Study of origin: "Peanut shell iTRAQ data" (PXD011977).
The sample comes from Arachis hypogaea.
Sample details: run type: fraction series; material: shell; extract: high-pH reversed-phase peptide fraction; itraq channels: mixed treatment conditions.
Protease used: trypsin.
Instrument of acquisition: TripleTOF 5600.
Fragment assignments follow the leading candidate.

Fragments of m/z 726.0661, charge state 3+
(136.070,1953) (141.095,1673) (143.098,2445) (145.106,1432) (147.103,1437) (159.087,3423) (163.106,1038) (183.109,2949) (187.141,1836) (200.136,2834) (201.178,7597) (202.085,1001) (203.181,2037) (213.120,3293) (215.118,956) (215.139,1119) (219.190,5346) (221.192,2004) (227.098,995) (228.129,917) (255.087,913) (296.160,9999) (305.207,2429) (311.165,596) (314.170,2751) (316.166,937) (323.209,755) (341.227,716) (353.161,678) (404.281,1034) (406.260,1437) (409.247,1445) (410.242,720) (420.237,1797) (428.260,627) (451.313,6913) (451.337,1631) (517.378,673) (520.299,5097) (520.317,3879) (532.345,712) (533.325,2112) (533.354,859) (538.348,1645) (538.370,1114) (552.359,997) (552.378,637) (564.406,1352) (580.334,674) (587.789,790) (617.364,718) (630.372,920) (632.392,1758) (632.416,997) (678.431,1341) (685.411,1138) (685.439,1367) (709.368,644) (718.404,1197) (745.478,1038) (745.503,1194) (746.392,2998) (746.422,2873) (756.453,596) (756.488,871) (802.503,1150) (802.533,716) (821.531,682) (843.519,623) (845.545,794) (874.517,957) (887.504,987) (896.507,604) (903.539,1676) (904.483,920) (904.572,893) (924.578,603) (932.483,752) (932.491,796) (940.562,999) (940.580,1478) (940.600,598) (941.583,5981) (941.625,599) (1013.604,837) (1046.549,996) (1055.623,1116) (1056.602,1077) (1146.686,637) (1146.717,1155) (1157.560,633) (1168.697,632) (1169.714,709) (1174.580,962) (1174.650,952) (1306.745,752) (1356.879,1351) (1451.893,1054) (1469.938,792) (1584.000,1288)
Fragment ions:
- 451.313: y(1)
- 538.348: y(2)
- 685.411: y(3)
- 756.453: y(4)
- 903.539: y(5)
- 406.260: b(1)
- 520.299: b(2)
- 617.364: b(3)
- 746.392: b(4)
- 932.483: b(5)
- 1174.580: b(7)
- 1157.560: b(7)-NH3
- 718.404: a(4)
- 904.483: a(5)
Putative IDs:
* [iTRAQ8plex]-TNPEWNQVFAFSK[iTRAQ8plex]	high, 99%
PTMs: an iTRAQ 8-plex tag on the N-terminus and an iTRAQ 8-plex tag on K13
Calculated monoisotopic mass: 2175.1574 Da
Share of listed intensity explained: 17%
Neutral mass: 2175.176 Da
Stretches of unproven order: N6-Q7